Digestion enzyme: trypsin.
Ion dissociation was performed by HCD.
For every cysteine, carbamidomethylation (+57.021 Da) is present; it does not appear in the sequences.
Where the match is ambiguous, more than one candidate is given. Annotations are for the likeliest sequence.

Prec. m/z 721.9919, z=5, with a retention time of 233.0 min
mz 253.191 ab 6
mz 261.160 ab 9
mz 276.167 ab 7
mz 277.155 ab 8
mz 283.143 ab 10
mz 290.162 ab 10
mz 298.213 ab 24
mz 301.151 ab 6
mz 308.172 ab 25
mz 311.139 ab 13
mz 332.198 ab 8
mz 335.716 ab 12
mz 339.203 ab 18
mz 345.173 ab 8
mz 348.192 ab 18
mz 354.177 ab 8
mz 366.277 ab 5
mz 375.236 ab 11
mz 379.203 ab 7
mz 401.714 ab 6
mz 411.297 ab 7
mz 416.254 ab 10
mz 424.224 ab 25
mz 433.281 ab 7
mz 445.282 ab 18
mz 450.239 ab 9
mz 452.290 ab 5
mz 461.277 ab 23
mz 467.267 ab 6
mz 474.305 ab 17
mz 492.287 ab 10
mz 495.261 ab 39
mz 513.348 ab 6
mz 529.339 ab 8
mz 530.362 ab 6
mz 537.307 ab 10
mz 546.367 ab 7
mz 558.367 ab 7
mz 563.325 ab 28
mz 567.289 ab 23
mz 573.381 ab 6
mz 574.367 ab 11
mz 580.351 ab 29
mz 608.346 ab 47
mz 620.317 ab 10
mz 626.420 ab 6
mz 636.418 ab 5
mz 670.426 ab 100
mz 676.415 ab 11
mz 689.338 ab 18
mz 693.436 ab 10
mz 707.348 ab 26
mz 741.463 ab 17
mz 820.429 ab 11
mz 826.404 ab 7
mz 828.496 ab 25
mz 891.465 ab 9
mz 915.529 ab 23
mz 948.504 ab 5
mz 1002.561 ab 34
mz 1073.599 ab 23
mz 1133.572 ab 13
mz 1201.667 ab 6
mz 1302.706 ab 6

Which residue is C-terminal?
Arginine, R.

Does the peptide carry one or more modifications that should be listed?
No modifications to list.

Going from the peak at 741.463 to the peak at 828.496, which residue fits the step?
Gap 87.033: serine (S), residue mass 87.032.

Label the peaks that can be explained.
276.17: y2
283.14: ATQ-18 internal
290.16: b3-18
298.21: LLA internal
301.15: ATQ internal
308.17: b3
335.72: y6^2
339.20: PLQ internal
345.17: b7-18^2
348.19: YAL internal
354.18: b7^2
375.24: y3
401.71: b8-18^2
452.29: PLQL internal
474.31: y4
537.31: y11^2
567.29: b12^2
620.32: b6
670.43: y6
689.34: b7-18
707.35: b7
741.46: y7
820.43: b8
826.40: b17-17^2
828.50: y8
891.47: b9
915.53: y9
1002.56: y10
1073.60: y11
1133.57: b12
1201.67: y12
1302.71: y13

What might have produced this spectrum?
  HAVPTNSLAGNAYALTSPLQLLATQASSSAPVVVTR	99%

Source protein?
Forkhead box protein K1 (FOXK1, P85037), residues 628 to 663.

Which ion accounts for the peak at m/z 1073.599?
m/z 1073.599, ion y11, the last 11 residues (ASSSAPVVVTR), charge 1+.